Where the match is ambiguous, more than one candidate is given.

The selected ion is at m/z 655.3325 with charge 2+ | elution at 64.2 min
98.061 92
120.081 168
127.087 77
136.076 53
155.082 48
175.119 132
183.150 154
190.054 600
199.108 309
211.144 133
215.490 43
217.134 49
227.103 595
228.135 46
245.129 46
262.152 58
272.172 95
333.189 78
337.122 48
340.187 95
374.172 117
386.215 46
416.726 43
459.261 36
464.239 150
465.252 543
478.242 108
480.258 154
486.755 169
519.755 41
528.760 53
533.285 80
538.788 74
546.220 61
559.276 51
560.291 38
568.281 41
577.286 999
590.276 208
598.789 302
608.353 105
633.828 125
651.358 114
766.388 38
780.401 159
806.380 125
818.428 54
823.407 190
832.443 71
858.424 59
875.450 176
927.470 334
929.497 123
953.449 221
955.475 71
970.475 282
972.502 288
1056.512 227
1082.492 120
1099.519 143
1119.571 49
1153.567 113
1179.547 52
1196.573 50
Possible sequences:
#1 IPEFGDK[+43.0058]FASR (85%)
PTMs: carbamylation on K7; Elemental formula: C59H88N16O18; Monoisotopic mass: 1308.6463 Da; Intensity explained: 32%; Cleavages seen: 10 of 10; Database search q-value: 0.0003; Neutral mass: 1308.650 Da; Residues the ladder does not order: none
Peak labels: 175.12: y1; 262.15: y2; 333.19: y3; 480.26: y4; 651.36: y5; 766.39: y6; 823.41: y7; 970.48: y8; 1099.52: y9; 1196.57: y10; 598.79: y10^2; 211.14: b2; 340.19: b3; 568.28: b10^2; 806.38: y7-17; 953.45: y8-17; 1082.49: y9-17; 1179.55: y10-17; 590.28: y10-17^2; 559.28: b10-18^2; 183.15: a2; 374.17: internal-PEF; 546.22: internal-PEFGD; 120.08: imm. F

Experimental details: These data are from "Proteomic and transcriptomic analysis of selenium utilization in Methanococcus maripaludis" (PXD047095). The biological source of the sample is Methanococcus maripaludis. The digest was prepared with trypsin. Fragmentation: HCD; instrument: Q Exactive.